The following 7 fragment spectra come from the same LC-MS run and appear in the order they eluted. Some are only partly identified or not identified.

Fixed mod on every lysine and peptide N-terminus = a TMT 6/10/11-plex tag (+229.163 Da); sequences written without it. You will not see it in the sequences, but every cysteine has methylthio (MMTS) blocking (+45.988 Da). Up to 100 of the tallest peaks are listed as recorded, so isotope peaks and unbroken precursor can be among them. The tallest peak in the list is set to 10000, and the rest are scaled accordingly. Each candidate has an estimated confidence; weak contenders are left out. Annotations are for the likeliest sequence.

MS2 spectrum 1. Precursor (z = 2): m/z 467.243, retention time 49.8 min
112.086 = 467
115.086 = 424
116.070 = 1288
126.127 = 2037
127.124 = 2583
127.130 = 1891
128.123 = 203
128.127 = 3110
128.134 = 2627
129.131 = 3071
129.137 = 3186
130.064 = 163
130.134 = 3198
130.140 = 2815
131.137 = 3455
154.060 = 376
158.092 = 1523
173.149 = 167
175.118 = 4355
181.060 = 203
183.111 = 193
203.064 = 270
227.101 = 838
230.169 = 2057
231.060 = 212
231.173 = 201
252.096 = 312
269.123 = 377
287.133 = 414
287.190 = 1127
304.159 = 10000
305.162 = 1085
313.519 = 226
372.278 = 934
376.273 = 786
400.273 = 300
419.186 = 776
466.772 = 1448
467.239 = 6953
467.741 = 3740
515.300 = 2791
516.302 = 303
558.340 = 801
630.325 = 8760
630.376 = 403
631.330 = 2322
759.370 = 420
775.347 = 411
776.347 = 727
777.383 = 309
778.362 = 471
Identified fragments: none made
First choice: unassigned

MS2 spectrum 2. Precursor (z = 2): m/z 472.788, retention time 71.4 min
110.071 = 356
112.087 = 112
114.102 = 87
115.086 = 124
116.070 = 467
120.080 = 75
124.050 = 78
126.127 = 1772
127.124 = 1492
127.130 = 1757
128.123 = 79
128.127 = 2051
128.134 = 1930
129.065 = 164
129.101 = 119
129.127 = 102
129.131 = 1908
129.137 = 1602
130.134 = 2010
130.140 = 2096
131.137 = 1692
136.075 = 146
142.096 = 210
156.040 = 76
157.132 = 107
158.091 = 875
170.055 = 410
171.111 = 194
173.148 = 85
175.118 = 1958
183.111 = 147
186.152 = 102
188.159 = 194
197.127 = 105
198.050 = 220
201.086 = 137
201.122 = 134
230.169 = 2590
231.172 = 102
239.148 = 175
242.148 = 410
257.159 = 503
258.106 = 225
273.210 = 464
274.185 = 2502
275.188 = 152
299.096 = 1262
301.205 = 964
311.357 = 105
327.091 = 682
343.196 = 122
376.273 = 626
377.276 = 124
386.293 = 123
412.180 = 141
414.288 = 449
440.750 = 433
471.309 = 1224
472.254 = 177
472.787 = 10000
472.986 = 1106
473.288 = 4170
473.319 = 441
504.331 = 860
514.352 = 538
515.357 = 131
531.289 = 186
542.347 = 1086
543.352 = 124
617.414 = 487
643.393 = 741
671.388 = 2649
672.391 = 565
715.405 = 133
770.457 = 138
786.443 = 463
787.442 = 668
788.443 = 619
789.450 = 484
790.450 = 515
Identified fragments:
m/z 112.087: immonium R-NH3
m/z 126.127: tag reporter
m/z 127.124: tag reporter
m/z 127.130: tag reporter
m/z 128.123: tag reporter
m/z 128.127: tag reporter
m/z 128.134: tag reporter
m/z 129.065: internal GA
m/z 129.127: tag reporter
m/z 129.131: tag reporter
m/z 129.137: tag reporter
m/z 130.134: tag reporter
m/z 130.140: tag reporter
m/z 131.137: tag reporter
m/z 158.091: y1-NH3+
m/z 171.111: internal LG
m/z 175.118: y1+
m/z 201.086: internal AE
m/z 230.169: whole tag
m/z 231.172: whole tag isotope
m/z 242.148: internal LGA
m/z 257.159: y2-NH3+
m/z 258.106: internal GAE
m/z 273.210: a1+
m/z 274.185: y2+
m/z 275.188: y2+ isotope
m/z 301.205: b1+
m/z 386.293: a2+
m/z 414.288: b2+
m/z 472.787: prec++
m/z 473.288: prec++ isotope
m/z 514.352: a4+
m/z 515.357: a4+ isotope
m/z 531.289: y5+
m/z 542.347: b4+
m/z 543.352: b4+ isotope
m/z 643.393: a5+
m/z 671.388: b5+
m/z 672.391: b5+ isotope
m/z 770.457: b6+
First choice: ALGAEVR
ID confidence: 0.50

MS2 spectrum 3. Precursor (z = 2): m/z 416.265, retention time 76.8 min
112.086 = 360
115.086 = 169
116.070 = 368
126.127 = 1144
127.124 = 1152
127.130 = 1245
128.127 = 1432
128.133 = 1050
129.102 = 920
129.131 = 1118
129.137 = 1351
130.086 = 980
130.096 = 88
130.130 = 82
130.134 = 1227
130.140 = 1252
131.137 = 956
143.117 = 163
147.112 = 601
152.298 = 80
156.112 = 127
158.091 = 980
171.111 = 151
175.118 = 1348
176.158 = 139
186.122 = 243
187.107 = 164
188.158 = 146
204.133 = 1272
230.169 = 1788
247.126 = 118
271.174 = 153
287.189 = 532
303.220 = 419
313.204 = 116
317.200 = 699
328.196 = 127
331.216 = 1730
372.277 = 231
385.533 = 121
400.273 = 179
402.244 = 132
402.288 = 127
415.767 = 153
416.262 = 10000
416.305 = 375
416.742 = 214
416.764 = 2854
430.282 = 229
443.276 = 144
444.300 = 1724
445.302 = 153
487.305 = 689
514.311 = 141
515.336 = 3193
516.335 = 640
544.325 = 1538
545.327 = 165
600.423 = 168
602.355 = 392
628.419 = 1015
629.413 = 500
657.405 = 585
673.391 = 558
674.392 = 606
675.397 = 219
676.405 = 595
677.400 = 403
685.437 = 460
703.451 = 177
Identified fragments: none made
First choice: no confident match

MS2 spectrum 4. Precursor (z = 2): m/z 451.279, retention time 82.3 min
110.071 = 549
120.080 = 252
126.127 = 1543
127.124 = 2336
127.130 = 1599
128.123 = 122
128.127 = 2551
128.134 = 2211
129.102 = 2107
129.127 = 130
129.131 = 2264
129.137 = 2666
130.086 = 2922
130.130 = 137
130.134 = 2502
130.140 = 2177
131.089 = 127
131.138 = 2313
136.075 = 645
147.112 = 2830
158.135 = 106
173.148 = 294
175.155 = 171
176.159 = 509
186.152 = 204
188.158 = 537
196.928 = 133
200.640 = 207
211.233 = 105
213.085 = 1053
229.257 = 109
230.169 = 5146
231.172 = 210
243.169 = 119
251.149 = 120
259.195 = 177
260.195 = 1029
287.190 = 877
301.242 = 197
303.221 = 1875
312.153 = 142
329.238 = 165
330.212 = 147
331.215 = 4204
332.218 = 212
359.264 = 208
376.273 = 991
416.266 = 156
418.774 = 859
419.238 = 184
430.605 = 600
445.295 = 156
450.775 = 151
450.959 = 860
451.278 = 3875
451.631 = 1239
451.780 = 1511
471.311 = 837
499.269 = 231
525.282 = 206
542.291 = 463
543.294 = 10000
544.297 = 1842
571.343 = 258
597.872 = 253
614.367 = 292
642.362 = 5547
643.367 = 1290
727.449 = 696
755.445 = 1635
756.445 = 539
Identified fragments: none made
First choice: none found

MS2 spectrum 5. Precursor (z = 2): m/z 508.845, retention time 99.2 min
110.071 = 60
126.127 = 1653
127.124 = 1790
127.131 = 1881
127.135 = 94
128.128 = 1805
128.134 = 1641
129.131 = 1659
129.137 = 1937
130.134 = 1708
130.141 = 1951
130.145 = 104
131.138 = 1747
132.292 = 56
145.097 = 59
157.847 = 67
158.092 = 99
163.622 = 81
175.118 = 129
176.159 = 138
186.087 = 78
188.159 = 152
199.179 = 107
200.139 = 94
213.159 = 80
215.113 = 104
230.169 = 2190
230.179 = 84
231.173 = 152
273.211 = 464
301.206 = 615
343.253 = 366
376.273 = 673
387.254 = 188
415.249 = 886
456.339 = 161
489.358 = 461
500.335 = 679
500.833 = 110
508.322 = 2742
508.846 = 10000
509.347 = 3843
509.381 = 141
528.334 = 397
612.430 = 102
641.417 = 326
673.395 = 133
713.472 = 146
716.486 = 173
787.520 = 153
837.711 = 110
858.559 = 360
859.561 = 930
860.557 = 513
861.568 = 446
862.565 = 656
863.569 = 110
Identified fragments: none made
First choice: unidentified

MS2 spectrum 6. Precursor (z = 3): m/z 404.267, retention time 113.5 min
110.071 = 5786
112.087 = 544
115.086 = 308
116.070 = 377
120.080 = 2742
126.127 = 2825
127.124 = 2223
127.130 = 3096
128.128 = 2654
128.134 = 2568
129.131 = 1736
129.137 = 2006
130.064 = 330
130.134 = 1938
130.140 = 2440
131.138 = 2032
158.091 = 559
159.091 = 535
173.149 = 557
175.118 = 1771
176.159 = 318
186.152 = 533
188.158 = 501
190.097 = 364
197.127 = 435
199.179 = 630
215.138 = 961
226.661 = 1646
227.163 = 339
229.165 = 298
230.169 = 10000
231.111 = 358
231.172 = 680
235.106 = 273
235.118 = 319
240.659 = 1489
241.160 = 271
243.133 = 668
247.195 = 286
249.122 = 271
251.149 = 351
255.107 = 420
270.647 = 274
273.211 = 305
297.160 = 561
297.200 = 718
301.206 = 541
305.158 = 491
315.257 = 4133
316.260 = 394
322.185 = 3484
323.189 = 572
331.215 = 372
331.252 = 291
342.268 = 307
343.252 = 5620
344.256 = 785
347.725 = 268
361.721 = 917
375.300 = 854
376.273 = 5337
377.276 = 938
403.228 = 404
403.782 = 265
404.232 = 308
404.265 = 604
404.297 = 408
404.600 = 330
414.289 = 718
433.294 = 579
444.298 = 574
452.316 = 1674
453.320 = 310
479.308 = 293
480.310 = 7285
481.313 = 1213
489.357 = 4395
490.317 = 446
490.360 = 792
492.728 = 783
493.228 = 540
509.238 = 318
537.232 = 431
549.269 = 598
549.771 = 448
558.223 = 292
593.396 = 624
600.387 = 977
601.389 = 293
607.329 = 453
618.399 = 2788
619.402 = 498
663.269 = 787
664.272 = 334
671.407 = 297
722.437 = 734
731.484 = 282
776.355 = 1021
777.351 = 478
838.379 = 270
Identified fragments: none made
First choice: no confident match

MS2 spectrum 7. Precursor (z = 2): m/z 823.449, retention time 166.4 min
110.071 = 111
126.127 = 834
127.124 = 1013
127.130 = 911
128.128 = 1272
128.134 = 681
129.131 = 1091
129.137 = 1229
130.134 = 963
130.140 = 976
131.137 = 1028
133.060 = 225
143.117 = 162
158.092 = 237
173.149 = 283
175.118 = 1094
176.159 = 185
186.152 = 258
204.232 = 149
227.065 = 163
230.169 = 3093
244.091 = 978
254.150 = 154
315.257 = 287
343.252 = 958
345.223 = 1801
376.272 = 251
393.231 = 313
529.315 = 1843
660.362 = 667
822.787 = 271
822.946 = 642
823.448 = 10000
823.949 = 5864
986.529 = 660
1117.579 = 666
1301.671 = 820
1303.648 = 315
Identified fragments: none made
First choice: no reliable match

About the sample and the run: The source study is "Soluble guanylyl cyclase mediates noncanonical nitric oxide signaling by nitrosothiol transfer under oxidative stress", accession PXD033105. Species listed for the study: Mus musculus and Rattus norvegicus. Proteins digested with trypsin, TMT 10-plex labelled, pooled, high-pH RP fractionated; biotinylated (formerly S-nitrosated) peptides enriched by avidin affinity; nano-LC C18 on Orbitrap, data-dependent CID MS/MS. Peptides were produced with trypsin as the protease. Acquisition was done on Q Exactive HF.